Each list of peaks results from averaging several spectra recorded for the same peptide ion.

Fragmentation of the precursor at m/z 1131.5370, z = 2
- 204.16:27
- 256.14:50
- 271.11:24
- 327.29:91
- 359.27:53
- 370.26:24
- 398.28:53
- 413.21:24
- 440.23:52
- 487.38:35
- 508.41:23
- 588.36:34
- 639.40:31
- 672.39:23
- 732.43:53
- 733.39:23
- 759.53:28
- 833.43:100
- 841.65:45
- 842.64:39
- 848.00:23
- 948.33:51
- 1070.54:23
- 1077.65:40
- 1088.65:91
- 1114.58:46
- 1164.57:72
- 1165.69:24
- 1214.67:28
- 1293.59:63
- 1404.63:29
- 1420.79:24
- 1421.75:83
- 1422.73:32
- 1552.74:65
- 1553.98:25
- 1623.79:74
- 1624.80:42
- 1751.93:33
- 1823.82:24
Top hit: LAIAAAQAMQESEDTGSTGASPR, confident
Theoretical neutral mass: 2261.0594 Da | Intensity explained: 63% | Order taken from the database: L1-A5, G16-S17, G19-A20, S21-R23
Fragment assignments:
- 204.16:27 (?)
- 256.14:50 (?)
- 271.11:24 (?)
- 327.29:91 (?)
- 359.27:53 (y3)
- 370.26:24 (?)
- 398.28:53 (?)
- 413.21:24 (y4-NH3)
- 440.23:52 (b5)
- 487.38:35 (y5)
- 508.41:23 (?)
- 588.36:34 (y6)
- 639.40:31 (b7)
- 672.39:23 (?)
- 732.43:53 (y8)
- 733.39:23 (y8 M+1)
- 759.53:28 (?)
- 833.43:100 (y9)
- 841.65:45 (b9)
- 842.64:39 (?)
- 848.00:23 (?)
- 948.33:51 (y10)
- 1070.54:23 (a11)
- 1077.65:40 (y11)
- 1088.65:91 (?)
- 1114.58:46 (?)
- 1164.57:72 (y12)
- 1165.69:24 (y12 M+1)
- 1214.67:28 (?)
- 1293.59:63 (y13)
- 1404.63:29 (y14-NH3)
- 1420.79:24 (?)
- 1421.75:83 (y14)
- 1422.73:32 (y14 M+1)
- 1552.74:65 (y15)
- 1553.98:25 (?)
- 1623.79:74 (y16)
- 1624.80:42 (y16 M+1)
- 1751.93:33 (y17)
- 1823.82:24 (?)

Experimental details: Species of origin: Zea mays. Ions fragmented via HCD. Fragment masses are of low resolution, good to about 0.5 m/z.